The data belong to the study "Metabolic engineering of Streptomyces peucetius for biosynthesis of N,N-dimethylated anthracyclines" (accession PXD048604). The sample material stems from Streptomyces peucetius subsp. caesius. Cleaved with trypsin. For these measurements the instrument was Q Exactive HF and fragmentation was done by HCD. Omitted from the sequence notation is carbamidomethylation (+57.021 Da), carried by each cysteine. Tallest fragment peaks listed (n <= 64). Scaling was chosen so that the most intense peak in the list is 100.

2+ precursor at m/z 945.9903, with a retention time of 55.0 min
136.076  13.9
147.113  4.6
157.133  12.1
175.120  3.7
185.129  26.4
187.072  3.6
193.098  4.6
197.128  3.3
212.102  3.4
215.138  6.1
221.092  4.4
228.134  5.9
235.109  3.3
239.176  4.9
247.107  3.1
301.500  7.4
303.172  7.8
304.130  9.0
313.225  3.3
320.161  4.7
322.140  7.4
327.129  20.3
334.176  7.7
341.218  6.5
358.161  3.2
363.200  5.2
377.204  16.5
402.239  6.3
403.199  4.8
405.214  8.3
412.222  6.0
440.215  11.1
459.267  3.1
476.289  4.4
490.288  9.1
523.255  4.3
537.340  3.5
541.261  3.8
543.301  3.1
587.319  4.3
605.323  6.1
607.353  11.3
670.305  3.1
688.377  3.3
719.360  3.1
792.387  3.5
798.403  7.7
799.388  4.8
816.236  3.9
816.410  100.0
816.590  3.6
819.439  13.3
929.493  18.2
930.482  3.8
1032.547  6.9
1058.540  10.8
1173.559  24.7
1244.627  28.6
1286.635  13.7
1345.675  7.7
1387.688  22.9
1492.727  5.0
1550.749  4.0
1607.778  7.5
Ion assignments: 147.113 -> y1 +K | 377.204 -> y3 +TE | 490.288 -> y4 +I | 719.360 -> y6 +ND | 816.410 -> y7 +P | 929.493 -> y8 +I | 1058.540 -> y9 +E | 1173.559 -> y10 +D | 1286.635 -> y11 +L | 1387.688 -> y12 +T | 1550.749 -> y13 +Y | 1607.778 -> y14 +G | 185.129 -> b2 +LA | 341.218 -> b4 +VG | 605.323 -> b6 +YT | 798.403 -> y7-H2O | 799.388 -> y7-NH3 | 587.319 -> b6-H2O | 157.133 -> a2 | 313.225 -> a4 | 193.098 -> GY-CO internal | 197.128 -> TL-H2O internal | 212.102 -> PN internal | 215.138 -> TL internal | 221.092 -> GY internal | 228.134 -> AVG internal | 304.130 -> GYT-H2O internal | 320.161 -> VGY internal | 322.140 -> GYT internal | 327.129 -> PND internal | 358.161 -> LDE internal | 440.215 -> IPND internal | 541.261 -> PNDIT internal | 670.305 -> PNDITE internal | 136.076 -> imm. Y
Putative peptide: LAVGYTLDEIPNDITEK
Reliability: 99%
Molecular formula: C84H135N19O30 | Precursor error: +2.0 ppm | Protein: Carbamoyl phosphate synthase large chain (carB, A0ABY6I2E7) | Taxon: Streptomyces peucetius | Observed mass: 1889.966 Da
Apparently also in the isolation window: GELTFTPDNVPDYGIVR, charge 2, m/z 946.97; its peaks: 175.120 -> y1 | 187.072 -> b2 | 607.353 -> y5 | 819.439 -> y7 | 1032.547 -> y9 | 1244.627 -> y11 | 1345.675 -> y12